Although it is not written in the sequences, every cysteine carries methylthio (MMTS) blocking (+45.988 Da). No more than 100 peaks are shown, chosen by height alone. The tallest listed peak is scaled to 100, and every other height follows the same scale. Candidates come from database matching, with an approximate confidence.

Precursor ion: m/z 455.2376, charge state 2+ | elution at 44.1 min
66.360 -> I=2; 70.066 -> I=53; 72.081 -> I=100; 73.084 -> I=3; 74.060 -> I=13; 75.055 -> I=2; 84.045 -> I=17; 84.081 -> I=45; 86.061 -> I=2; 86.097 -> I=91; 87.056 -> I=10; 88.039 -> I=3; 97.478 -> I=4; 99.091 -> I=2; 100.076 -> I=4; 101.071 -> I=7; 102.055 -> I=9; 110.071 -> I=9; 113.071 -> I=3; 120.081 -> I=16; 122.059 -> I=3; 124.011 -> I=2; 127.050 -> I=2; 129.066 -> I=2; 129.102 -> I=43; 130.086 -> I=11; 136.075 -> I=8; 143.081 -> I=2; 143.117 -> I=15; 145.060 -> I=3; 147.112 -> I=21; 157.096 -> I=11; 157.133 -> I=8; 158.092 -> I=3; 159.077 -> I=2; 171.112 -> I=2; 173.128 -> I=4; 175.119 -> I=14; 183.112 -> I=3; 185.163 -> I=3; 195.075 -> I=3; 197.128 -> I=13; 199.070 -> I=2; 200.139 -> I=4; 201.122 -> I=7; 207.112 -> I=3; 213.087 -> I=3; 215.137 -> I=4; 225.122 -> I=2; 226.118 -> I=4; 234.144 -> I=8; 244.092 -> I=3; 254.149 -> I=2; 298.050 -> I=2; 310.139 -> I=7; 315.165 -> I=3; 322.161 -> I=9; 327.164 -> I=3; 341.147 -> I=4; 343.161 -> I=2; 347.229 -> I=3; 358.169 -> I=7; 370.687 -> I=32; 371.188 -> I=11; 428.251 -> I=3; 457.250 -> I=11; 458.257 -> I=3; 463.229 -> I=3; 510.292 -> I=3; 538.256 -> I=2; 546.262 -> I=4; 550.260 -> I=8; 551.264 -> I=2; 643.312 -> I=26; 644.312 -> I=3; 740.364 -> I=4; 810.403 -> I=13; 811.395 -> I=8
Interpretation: VGNEYLSK
How sure: 99%
PTMs: none | Formula: C40H64N10O14 | Theoretical neutral mass: 908.4603 Da | Error: +0.3 ppm | Explained intensity: 52% | Bond coverage: 6 of 7 | From protein: Inhibitory regulator protein BUD2/CLA2 (BUD2, P33314) | Residues: 577-584 | Species: Saccharomyces cerevisiae | Precursor neutral mass: 908.461 Da
Peak assignments: {"72.081": "imm(V)", "86.097": "imm(L/I)", "84.081": "imm(K-NH3)", "129.102": "a2+", "147.112": "y1+", "84.045": "imm(E-H2O)", "810.403": "y7+", "157.096": "b2+", "130.086": "y1-NH3+", "87.056": "imm(N)", "102.055": "imm(E)", "136.075": "imm(Y)", "234.144": "y2+", "201.122": "LS internal", "173.128": "LS-CO internal", "183.112": "LS-H2O internal", "347.229": "y3+", "510.292": "y4+", "244.092": "NE internal", "73.084": "imm(V) 13C"}

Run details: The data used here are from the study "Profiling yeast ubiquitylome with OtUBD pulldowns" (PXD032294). Species of origin: Saccharomyces cerevisiae. Conditions of this sample: material: whole cell lysate, affinity pulldown eluate; medium: YPD; time: mid-exponential phase. Cleavage enzyme: trypsin. What were the spectra measured on? Q Exactive.